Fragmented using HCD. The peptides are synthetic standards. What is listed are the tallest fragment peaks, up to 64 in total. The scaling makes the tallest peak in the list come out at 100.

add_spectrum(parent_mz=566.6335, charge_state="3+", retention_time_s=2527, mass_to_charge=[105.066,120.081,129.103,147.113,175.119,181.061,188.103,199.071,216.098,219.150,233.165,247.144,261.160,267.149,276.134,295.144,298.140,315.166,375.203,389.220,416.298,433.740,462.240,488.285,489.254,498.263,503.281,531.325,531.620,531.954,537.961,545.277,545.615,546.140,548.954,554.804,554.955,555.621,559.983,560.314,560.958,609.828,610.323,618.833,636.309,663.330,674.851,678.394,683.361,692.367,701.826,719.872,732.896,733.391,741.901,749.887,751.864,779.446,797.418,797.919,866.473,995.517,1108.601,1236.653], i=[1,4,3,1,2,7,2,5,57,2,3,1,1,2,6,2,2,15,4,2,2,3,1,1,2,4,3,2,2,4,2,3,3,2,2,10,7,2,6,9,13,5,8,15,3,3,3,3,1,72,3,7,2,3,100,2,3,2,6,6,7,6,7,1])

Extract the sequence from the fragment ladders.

At charge 3+, a precursor m/z of 566.6335 gives a neutral mass of 1696.879 Da.

y ladder as read from the C-terminus, with water plus a proton (19.018) as the base:
y1 175.119: +156.101 = R
y3 416.298: +241.179 = maybe K + L/I; order not shown
y4 531.325: +115.027 = D
y5 678.394: +147.069 = F
y6 779.446: +101.052 = T
y7 866.473: +87.027 = S
y8 995.517: +129.044 = E
y9 1108.601: +113.084 = L/I
y10 1236.653: +128.052 = Q
Last y ion to whole peptide (MH+): 461.23 = a gap (residues unknown)

b series, N-terminal residue first, counted from a proton (1.007):
b2 216.098: +215.091 = maybe N + T, or Q + S; order not shown
b3 315.166: +99.068 = V

From b 315.166, y 1236.653 and the neutral mass: 147.07 = F

Together the steps give <215.091>VFQLESTFD<241.179>R, with each open stretch written as its mass. L is written for L/I.

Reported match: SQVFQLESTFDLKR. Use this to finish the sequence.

Gap 215.091 -> SQ (215.091)
Gap 241.179 -> LK (241.179)
Total: 1696.878 Da calculated, 1696.879 Da from the precursor.

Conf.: confident
Fragment ions: 741.901: y12++, 692.367: y11++, 216.098: b2, 618.833: y10++, 315.166: b3, 560.958: prec-NH3+++, 554.804: y9++, 610.323: y10-NH3++, 866.473: y7, 1108.601: y9, 995.517: y8, 797.919: y13-NH3++ isotope, 276.134: internal-FQ, 797.418: y13-NH3++, 609.828: y10-H2O++, 199.071: b2-NH3, 120.081: imm F, 498.263: y8++, 375.203: internal-QVF, 433.740: y7++, 678.394: y5, 733.391: y12-NH3++, 779.446: y6, 531.325: y4, 175.119: y1, 219.150: internal-VF-CO, 489.254: y8-H2O++, 416.298: y3, 298.140: b3-NH3, 188.103: a2, 732.896: y12-H2O++, 389.220: internal-FQL, 1236.653: y10, 488.285: internal-VFQL, 247.144: internal-VF, 683.361: y11-H2O++